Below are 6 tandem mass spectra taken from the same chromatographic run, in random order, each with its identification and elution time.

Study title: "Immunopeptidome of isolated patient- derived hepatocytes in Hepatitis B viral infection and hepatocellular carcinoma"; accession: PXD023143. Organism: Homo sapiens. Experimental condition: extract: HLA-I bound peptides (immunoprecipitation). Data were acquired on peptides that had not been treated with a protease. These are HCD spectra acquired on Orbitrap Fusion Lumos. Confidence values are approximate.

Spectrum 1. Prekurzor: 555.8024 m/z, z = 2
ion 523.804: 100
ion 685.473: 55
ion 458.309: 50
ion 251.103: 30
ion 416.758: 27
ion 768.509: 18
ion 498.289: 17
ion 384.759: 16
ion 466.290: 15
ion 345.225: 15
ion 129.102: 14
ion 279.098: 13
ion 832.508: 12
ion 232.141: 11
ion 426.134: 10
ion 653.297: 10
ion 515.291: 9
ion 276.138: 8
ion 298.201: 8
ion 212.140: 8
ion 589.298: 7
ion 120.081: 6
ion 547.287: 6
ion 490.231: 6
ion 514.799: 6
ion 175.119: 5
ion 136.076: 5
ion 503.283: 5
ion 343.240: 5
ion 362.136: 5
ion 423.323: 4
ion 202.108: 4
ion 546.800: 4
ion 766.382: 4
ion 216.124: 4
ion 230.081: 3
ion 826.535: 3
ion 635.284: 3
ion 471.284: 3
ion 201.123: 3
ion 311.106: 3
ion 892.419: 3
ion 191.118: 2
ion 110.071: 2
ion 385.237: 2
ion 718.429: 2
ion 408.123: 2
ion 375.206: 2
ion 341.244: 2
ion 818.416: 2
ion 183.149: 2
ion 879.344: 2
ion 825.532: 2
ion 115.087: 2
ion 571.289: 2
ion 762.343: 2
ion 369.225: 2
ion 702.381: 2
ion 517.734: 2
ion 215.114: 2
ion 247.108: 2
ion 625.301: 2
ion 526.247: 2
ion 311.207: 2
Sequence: DYM[Oxidation]KVILGR 99%
Fragment assignments: 175.119 is y1, 232.141 is y2, 345.225 is y3, 458.309 is y4, 685.473 is y6, 343.240 is y6^2, 832.508 is y7, 416.758 is y7^2, 498.289 is y8^2, 279.098 is b2, 426.134 is b3, 653.297 is b5, 766.382 is b6, 215.114 is y2-NH3, 768.509 is y7-CH4SO, 384.759 is y7-CH4SO^2, 466.290 is y8-CH4SO^2, 362.136 is b3-CH4SO, 408.123 is b3-H2O, 490.231 is b4-CH4SO, 589.298 is b5-CH4SO, 635.284 is b5-H2O, 702.381 is b6-CH4SO, 251.103 is a2, 625.301 is a5, 523.804 is p-CH4SO^2, 546.800 is p-H2O^2, 547.287 is p-NH3^2, 276.138 is M[Oxidation]K internal, 311.106 is YM[Oxidation] internal, 375.206 is M[Oxidation]KV internal, 136.076 is immonium Y
Recorded at 46.6 min

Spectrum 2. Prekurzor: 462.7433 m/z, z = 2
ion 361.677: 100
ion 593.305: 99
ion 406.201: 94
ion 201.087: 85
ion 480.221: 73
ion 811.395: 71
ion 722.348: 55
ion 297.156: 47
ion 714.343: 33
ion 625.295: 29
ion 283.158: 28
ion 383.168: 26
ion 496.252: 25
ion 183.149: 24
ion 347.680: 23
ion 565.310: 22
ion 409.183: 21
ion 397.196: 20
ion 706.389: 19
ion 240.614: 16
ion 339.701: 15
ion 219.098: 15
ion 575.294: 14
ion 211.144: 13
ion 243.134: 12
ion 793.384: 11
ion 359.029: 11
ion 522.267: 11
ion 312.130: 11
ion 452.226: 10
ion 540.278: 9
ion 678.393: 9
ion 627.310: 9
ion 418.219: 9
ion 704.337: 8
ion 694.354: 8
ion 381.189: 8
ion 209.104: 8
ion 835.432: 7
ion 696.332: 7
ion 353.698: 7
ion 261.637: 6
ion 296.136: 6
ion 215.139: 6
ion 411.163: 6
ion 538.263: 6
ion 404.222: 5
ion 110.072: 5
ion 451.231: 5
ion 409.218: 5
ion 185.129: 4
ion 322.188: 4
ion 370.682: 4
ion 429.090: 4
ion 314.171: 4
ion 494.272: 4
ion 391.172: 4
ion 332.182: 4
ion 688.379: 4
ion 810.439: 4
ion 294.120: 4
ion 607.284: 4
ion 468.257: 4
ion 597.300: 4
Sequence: LPSSHALEA 99%
Fragment assignments: 219.098 is y2, 332.182 is y3, 540.278 is y5, 627.310 is y6, 714.343 is y7, 811.395 is y8, 406.201 is y8^2, 211.144 is b2, 522.267 is b5, 261.637 is b5^2, 593.305 is b6, 297.156 is b6^2, 706.389 is b7, 353.698 is b7^2, 835.432 is b8, 418.219 is b8^2, 201.087 is y2-H2O, 314.171 is y3-H2O, 696.332 is y7-H2O, 793.384 is y8-H2O, 397.196 is y8-H2O^2, 575.294 is b6-H2O, 688.379 is b7-H2O, 409.218 is b8-H2O^2, 183.149 is a2, 494.272 is a5, 565.310 is a6, 678.393 is a7, 185.129 is AL internal, 209.104 is HA internal, 215.139 is LE-CO internal, 243.134 is LE internal, 294.120 is SSH-H2O internal, 296.136 is SHA internal, 312.130 is SSH internal, 322.188 is HAL internal, 383.168 is SSHA internal, 409.183 is PSSH internal, 451.231 is HALE internal, 480.221 is PSSHA internal, 110.072 is immonium H
Recorded at 40.0 min

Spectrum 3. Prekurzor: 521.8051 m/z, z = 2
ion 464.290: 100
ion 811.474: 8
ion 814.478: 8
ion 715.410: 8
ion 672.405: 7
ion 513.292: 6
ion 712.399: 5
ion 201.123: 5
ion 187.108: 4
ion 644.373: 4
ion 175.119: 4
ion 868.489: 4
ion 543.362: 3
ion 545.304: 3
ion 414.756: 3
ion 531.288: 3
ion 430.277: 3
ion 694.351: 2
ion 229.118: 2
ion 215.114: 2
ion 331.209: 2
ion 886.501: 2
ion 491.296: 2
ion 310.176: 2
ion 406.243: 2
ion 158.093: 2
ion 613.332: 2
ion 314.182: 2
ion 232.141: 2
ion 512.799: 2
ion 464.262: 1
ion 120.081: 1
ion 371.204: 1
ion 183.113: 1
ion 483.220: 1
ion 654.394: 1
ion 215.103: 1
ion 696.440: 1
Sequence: DVRELVVGR 99%
Fragment assignments: 175.119 is y1, 232.141 is y2, 331.209 is y3, 430.277 is y4, 543.362 is y5, 672.405 is y6, 414.756 is y7^2, 464.290 is y8^2, 215.103 is b2, 371.204 is b3, 613.332 is b5, 712.399 is b6, 811.474 is b7, 868.489 is b8, 158.093 is y1-NH3, 215.114 is y2-NH3, 314.182 is y3-NH3, 654.394 is y6-H2O, 483.220 is b4-NH3, 187.108 is a2, 512.799 is p-H2O^2, 513.292 is p-NH3^2
Probable co-eluting peptide: EVVAVRQEL, charge 2, m/z 521.80; its peaks: 229.118 is b2, 545.304 is y4, 644.373 is y5, 715.410 is y6, 814.478 is y7
Recorded at 48.3 min

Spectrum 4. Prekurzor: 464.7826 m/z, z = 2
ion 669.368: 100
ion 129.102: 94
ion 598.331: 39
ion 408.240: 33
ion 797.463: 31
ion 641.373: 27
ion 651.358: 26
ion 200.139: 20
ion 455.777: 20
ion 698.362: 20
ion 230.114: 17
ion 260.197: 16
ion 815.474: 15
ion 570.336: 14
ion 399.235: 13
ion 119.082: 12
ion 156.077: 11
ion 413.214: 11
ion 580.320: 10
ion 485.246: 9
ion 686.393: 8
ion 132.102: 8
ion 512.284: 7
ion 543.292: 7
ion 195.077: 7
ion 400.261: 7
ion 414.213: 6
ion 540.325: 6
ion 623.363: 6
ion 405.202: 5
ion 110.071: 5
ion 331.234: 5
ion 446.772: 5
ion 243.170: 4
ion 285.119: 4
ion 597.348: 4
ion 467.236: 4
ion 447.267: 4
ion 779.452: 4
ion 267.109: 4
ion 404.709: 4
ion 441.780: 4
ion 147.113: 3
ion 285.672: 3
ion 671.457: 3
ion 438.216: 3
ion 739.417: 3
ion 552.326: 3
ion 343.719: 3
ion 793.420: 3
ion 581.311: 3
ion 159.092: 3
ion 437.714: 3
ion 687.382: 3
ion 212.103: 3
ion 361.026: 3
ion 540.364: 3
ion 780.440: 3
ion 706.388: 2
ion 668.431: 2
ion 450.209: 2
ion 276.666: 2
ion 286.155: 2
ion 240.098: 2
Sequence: EQRAIAKI 99%
Fragment assignments: 132.102 is y1, 260.197 is y2, 331.234 is y3, 671.457 is y6, 400.261 is y7^2, 414.213 is b3, 485.246 is b4, 598.331 is b5, 669.368 is b6, 797.463 is b7, 399.235 is b7^2, 243.170 is y2-NH3, 240.098 is b2-H2O, 467.236 is b4-H2O, 580.320 is b5-H2O, 651.358 is b6-H2O, 779.452 is b7-H2O, 780.440 is b7-NH3, 230.114 is a2, 570.336 is a5, 641.373 is a6, 455.777 is p-H2O^2, 200.139 is AK internal
Recorded at 32.3 min

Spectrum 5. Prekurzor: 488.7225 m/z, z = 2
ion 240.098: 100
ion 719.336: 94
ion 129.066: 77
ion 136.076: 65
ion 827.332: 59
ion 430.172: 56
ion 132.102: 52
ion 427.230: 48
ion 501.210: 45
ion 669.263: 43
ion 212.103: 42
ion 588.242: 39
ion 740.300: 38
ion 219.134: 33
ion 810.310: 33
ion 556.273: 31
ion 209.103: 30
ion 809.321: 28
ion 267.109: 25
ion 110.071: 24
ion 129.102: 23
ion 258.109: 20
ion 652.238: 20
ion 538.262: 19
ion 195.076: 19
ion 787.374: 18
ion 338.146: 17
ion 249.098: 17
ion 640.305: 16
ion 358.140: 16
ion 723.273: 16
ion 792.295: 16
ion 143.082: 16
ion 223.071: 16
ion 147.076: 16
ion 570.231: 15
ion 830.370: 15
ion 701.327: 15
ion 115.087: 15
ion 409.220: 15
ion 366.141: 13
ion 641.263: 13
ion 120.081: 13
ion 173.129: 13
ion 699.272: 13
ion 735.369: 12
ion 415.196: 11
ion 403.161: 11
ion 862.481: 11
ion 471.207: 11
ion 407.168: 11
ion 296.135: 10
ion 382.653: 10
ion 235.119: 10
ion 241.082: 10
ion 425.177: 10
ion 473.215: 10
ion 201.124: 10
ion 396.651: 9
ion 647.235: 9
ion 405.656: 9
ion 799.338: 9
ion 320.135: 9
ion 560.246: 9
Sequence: EQYEHASI 99%
Fragment assignments: 132.102 is y1, 219.134 is y2, 427.230 is y4, 556.273 is y5, 719.336 is y6, 258.109 is b2, 201.124 is y2-H2O, 409.220 is y4-H2O, 538.262 is y5-H2O, 701.327 is y6-H2O, 830.370 is y7-NH3, 415.196 is y7-H2O^2, 240.098 is b2-H2O, 241.082 is b2-NH3, 403.161 is b3-H2O, 669.263 is b5-H2O, 740.300 is b6-H2O, 827.332 is b7-H2O, 209.103 is HA internal, 249.098 is EH-H2O internal, 267.109 is EH internal, 296.135 is HAS internal, 320.135 is EHA-H2O internal, 338.146 is EHA internal, 425.177 is EHAS internal, 430.172 is YEH internal, 501.210 is YEHA internal, 110.071 is immonium H, 136.076 is immonium Y
Recorded at 36.5 min

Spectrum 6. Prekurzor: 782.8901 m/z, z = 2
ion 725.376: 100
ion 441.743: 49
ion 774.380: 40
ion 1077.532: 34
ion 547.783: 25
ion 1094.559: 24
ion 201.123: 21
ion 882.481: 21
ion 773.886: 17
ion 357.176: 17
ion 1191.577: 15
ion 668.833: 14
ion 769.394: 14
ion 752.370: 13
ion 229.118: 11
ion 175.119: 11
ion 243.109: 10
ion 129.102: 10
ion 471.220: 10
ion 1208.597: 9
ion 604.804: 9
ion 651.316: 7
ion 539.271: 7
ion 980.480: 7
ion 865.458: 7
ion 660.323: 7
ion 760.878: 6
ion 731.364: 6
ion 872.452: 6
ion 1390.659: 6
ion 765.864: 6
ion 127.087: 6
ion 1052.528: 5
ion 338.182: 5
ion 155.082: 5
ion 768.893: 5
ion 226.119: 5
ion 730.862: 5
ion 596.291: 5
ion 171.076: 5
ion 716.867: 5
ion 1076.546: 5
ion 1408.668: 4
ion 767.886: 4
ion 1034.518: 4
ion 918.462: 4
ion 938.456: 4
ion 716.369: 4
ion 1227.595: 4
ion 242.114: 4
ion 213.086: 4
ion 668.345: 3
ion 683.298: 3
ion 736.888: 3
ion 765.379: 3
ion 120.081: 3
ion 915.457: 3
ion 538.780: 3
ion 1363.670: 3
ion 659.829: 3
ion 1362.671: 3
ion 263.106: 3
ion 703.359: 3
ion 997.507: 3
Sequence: DIQNPDITSSRYR 99%
Fragment assignments: 175.119 is y1, 338.182 is y2, 668.345 is y5, 769.394 is y6, 882.481 is y7, 441.743 is y7^2, 997.507 is y8, 1094.559 is y9, 547.783 is y9^2, 1208.597 is y10, 604.804 is y10^2, 668.833 is y11^2, 725.376 is y12^2, 229.118 is b2, 357.176 is b3, 471.220 is b4, 683.298 is b6, 1227.595 is b11, 1390.659 is b12, 651.316 is y5-NH3, 752.370 is y6-NH3, 865.458 is y7-NH3, 980.480 is y8-NH3, 1076.546 is y9-H2O, 1077.532 is y9-NH3, 538.780 is y9-H2O^2, 539.271 is y9-NH3^2, 1191.577 is y10-NH3, 596.291 is y10-NH3^2, 659.829 is y11-H2O^2, 660.323 is y11-NH3^2, 716.369 is y12-H2O^2, 716.867 is y12-NH3^2, 201.123 is a2, 1362.671 is a12, 773.886 is p-H2O^2, 774.380 is p-NH3^2, 213.086 is PD internal, 243.109 is QN internal, 1363.670 is a12 isotope
Recorded at 40.7 min